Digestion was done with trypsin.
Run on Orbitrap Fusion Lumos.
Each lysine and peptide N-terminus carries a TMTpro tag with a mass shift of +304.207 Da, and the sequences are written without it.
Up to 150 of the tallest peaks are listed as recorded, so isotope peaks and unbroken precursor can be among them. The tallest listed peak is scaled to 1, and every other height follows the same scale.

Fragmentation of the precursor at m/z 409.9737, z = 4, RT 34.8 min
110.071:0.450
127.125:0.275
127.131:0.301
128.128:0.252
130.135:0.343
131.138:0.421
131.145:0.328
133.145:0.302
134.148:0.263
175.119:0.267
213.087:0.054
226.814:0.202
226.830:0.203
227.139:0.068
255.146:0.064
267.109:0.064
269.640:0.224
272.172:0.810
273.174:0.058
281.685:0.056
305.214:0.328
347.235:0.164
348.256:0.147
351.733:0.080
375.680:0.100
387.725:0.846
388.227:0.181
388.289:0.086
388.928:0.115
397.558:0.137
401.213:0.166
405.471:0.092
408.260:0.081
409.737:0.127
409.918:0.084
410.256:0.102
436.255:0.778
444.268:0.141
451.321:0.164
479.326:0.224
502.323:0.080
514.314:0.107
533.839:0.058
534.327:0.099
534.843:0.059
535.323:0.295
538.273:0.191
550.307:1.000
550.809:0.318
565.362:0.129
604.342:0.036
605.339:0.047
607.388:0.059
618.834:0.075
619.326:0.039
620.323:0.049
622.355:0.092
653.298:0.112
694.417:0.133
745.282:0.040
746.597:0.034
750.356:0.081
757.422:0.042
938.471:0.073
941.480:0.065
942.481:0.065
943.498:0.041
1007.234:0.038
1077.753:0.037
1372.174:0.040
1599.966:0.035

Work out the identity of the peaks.
175.12 y1
272.17 y2
401.21 y3
538.27 y4
269.64 y4 2+
653.30 y5
750.36 y6
375.68 y6 2+
281.69 b2 2+
387.73 b4 2+
444.27 b5 2+
550.31 b7 2+
618.83 b8 2+
255.15 y2-NH3
757.42 b4-NH3
405.47 precursor-H2O 4+
213.09 PD internal
267.11 HE internal
110.07 Imm-H
305.21 whole tag
127.13 tag reporter
127.13 tag reporter
128.13 tag reporter
130.14 tag reporter
131.14 tag reporter
131.15 tag reporter
133.15 tag reporter
134.15 tag reporter
273.17 y2 isotope
388.23 b4 2+ isotope
550.81 b7 2+ isotope

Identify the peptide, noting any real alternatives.
* TRPDLPN(deam)HEPR, very strong, 99%

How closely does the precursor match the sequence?
With a calculated m/z of 409.9736, the error comes to +0.2 ppm.

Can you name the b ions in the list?
b2, b4, b5, b7 and b8.

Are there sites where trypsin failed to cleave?
Zero missed sites.